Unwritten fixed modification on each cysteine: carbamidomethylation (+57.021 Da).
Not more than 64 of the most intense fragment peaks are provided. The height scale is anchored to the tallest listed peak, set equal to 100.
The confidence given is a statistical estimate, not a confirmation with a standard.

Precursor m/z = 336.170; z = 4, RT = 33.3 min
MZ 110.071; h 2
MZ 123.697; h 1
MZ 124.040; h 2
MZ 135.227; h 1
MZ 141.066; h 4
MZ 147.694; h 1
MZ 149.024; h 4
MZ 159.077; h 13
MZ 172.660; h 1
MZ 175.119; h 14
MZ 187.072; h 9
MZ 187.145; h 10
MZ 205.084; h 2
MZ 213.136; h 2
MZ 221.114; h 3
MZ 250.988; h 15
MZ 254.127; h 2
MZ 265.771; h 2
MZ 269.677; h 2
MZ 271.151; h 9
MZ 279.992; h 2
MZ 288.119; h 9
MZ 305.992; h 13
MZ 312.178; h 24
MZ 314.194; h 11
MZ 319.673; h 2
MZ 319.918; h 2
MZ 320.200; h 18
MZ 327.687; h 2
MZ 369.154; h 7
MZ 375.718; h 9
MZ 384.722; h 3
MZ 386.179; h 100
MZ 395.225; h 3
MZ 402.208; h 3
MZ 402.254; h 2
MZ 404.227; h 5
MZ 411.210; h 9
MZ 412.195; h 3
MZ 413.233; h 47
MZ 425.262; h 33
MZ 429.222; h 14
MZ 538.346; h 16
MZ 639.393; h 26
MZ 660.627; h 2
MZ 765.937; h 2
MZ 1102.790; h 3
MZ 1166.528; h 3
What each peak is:
m/z 175.119: y1
m/z 312.178: y2
m/z 425.262: y3
m/z 213.136: y3^2
m/z 538.346: y4
m/z 269.677: y4^2
m/z 639.393: y5
m/z 320.200: y5^2
m/z 384.722: y6^2
m/z 413.233: y7^2
m/z 271.151: b2
m/z 386.179: b3
m/z 375.718: y6-H2O^2
m/z 404.227: y7-H2O^2
m/z 254.127: b2-NH3
m/z 369.154: b3-NH3
m/z 159.077: int GE-CO
m/z 187.072: int GE
m/z 288.119: int GET
m/z 110.071: imm. H
Leading candidate: RNDMGETLLHR - probable, 90%
Modified residues: none; Elemental formula: C54H92N20O18S; Matched intensity: 74%; Backbone bonds with an ion: 9 of 10; Protein match: Tonsoku-like protein (TONSL, Q96HA7); Position in protein: 525-535; Species: Homo sapiens; Order taken from the database: R1-N2

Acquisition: The sample material stems from Homo sapiens. The protease here was trypsin. Ion dissociation was performed by HCD.